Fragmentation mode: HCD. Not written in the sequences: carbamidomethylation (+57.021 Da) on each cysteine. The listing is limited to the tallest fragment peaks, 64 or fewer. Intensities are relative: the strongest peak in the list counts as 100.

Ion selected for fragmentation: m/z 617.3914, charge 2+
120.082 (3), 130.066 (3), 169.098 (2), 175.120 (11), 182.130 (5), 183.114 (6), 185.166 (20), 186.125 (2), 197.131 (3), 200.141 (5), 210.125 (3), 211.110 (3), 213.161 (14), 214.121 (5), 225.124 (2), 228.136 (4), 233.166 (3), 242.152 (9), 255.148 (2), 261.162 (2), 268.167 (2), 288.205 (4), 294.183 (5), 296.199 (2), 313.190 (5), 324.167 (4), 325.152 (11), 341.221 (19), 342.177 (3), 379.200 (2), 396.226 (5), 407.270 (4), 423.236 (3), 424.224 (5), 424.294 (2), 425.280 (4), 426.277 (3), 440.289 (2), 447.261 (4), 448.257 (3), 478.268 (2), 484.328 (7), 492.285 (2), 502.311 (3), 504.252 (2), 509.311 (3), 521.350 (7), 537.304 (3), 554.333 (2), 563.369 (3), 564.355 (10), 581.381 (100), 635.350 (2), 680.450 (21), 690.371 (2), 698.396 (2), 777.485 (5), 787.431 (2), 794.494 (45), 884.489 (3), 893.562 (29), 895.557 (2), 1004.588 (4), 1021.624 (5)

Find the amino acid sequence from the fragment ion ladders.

At charge 2+, a precursor m/z of 617.3914 gives a neutral mass of 1232.768 Da.

y series (read from the C-terminus; start 19.018, water plus a proton):
y1 175.120: +156.102 = R
y2 288.205: +113.085 = L/I
y4 484.328: +196.123 = a gap that may be P + V (this step gives no order)
y5 581.381: +97.053 = P
y6 680.450: +99.069 = V
y7 794.494: +114.044 = N
y8 893.562: +99.068 = V
y9 1021.624: +128.062 = Q
Interval from the last y ion to the full peptide (MH+): 212.15 = a gap that may be L/I + V (this step gives no order)

In the b series, reading runs from the N-terminus and begins at a proton (1.007):
b2 213.161: +212.154 = a gap that may be L/I + V (this step gives no order)
b3 341.221: +128.060 = Q
b4 440.289: +99.068 = V
b5 554.333: +114.044 = N

Result: <212.154>QVNVP<196.123>LR, incomplete where a mass is shown. Any L could be I.

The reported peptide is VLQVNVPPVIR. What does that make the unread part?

Gap 212.154 -> VL (212.152)
Gap 196.123 -> PV (196.121)
The whole peptide comes to 1232.760 Da, against 1232.768 measured.

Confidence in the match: near certain
Annotated peaks: [(581.38, "y5"), (794.49, "y7"), (893.56, "y8"), (680.45, "y6"), (185.17, "a2"), (341.22, "b3"), (213.16, "b2"), (175.12, "y1"), (564.36, "y5-NH3"), (242.15, "int LQ"), (484.33, "y4"), (313.19, "int VNV"), (200.14, "int QV-CO"), (1021.62, "y9"), (214.12, "int VN"), (294.18, "int VPP"), (407.27, "int PPVI"), (228.14, "int QV"), (1004.59, "y9-NH3"), (288.21, "y2"), (537.30, "b5-NH3"), (342.18, "int QVN"), (197.13, "int VP"), (554.33, "b5"), (186.13, "int VN-CO"), (440.29, "b4")]